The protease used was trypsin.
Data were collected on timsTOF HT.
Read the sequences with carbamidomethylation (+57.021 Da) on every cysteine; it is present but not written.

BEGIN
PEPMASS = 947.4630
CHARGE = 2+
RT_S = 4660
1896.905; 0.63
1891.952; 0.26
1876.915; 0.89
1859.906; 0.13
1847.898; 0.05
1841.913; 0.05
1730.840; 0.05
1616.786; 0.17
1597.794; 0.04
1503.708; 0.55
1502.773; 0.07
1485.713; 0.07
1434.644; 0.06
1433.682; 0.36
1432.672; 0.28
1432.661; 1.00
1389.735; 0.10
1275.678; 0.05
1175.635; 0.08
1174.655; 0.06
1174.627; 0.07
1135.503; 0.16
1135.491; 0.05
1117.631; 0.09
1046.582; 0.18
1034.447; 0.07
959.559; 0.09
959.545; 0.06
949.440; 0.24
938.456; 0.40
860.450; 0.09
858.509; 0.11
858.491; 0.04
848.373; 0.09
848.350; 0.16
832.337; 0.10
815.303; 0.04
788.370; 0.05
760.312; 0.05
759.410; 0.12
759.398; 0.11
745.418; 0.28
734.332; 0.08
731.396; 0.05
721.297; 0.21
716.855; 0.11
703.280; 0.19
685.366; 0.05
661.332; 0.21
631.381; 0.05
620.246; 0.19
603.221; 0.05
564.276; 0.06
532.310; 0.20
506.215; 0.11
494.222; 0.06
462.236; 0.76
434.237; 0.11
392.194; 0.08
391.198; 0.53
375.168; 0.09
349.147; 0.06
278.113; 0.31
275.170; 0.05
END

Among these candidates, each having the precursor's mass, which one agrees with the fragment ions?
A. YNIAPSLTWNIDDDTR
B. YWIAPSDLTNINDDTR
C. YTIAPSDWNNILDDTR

Final answer: A, YNIAPSLTWNIDDDTR. b and y ions with a match: 14 for A, 4 for B and 4 for C.

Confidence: 0.90
Annotation: b2 = 278.113; b3 = 391.198; a4 = 434.237; b4 = 462.236; y4 = 506.215; y6 = 734.332; b7 = 759.398; y7 = 848.373; b8 = 860.450; precursor-18^2 = 938.456; y8 = 1034.447; y9 = 1135.503; y12 = 1432.672; y12 isotope = 1433.682; b13-18 = 1485.713; b13 = 1503.708; y14 = 1616.786; y15 = 1730.840